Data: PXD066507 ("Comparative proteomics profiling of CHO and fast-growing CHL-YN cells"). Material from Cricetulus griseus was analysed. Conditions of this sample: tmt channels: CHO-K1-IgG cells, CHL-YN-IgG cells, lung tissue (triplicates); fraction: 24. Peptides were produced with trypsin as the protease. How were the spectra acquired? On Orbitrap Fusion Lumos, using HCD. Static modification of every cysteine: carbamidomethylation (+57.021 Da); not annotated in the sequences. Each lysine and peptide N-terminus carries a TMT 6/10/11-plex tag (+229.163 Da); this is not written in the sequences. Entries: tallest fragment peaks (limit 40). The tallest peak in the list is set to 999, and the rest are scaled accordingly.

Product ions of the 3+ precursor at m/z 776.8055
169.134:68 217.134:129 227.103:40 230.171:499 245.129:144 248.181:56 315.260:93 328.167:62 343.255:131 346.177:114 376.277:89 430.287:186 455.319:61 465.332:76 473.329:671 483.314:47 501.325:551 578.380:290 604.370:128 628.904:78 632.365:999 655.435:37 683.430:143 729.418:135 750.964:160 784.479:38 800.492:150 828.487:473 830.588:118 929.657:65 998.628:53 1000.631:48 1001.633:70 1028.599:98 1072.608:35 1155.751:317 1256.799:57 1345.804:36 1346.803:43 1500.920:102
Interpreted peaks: 376.277 -> y1; 473.329 -> y2; 830.588 -> y3; 929.657 -> y4; 465.332 -> y4^2; 1155.751 -> y6; 578.380 -> y6^2; 1256.799 -> y7; 628.904 -> y7^2; 1500.920 -> y9; 750.964 -> y9^2; 800.492 -> y10^2; 343.255 -> b1; 430.287 -> b2; 501.325 -> b3; 632.365 -> b4; 729.418 -> b5; 828.487 -> b6; 1072.608 -> b8; 455.319 -> y2-H2O; 483.314 -> b3-H2O; 315.260 -> a1; 604.370 -> a4; 217.134 -> internal PF-CO; 227.103 -> internal PE; 245.129 -> internal PF; 328.167 -> internal MPV; 346.177 -> internal PFT; 683.430 -> internal PEVK; 230.171 -> whole tag
Proposed sequence: LSAMPVPFTPEVKPK (99%)
Molecular formula: C101[13C]12H185N20[15N]3O26S
Calculated monoisotopic mass: 2327.3895 Da
Intensity explained: 92%
Bond coverage: 12 of 14
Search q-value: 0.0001
Source protein: High-mobility group nucleosome binding domain 5 (Hmgn5, G3I1P6)
Position in protein: 21-35
Protein's organism: Cricetulus griseus
Precursor neutral mass: 2327.395 Da